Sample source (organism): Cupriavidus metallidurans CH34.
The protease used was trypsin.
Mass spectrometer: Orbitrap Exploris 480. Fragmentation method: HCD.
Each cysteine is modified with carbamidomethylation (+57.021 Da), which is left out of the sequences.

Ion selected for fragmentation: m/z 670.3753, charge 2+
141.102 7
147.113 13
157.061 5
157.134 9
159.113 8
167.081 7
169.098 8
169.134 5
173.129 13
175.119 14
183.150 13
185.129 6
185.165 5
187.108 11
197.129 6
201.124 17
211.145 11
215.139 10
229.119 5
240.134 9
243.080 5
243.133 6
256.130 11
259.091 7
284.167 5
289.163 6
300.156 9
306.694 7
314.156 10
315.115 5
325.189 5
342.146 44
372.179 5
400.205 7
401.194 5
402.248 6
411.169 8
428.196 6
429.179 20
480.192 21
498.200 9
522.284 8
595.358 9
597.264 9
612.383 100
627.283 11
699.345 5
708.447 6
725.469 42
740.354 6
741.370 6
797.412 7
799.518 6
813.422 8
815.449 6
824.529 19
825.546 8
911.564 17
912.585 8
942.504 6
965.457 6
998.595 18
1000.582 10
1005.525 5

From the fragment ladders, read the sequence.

Precursor neutral mass is 1338.736 Da (m/z 670.3753, charge state 2+).

y ions in order from the C-terminus, measured from water plus a proton (19.018):
y1 175.119: +156.101 = R
y2 289.163: +114.044 = N
y3 402.248: +113.085 = L/I
y5 612.383: +210.135 = a gap consistent with L/I + P
y6 725.469: +113.086 = L/I
y7 824.529: +99.060 = V
y8 911.564: +87.035 = S
y9 998.595: +87.031 = S
Interval from the last y ion to the full peptide (MH+): 341.15 = a stretch of undetermined residues

b ions: N-terminus first, starting mass one proton (1.007):
b 243.080: +242.073 = a stretch of undetermined residues
b 342.146: +99.066 = V
b 429.179: +87.033 = S

These steps get as far as {242.073}VSSVL{210.135}LNR, leaving the gaps open. I and L are not distinguished.

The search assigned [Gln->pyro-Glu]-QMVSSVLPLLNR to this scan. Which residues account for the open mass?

Gap 242.073 -> [Gln->pyro-Glu]-QM (242.073)
Gap 210.135 -> PL (210.137)
Its calculated mass is 1338.733 Da, and the precursor gives 1338.736.

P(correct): 99%
Peak identities: y1 +R (175.119) | y2 +N (289.163) | y3 +L (402.248) | y5 +PL (612.383) | y6 +L (725.469) | y7 +V (824.529) | y8 +S (911.564) | y9 +S (998.595) | b2 +[Gln->pyro-Glu]-QM (243.080) | b3 +V (342.146) | b4 +S (429.179) | y5-NH3 (595.358) | y6-NH3 (708.447) | b4-H2O (411.169) | b5-H2O (498.200) | b6-H2O (597.264) | a3 (314.156) | VS-CO internal (159.113) | VS-H2O internal (169.098) | LP-CO internal (183.150) | VS internal (187.108) | LP internal (211.145)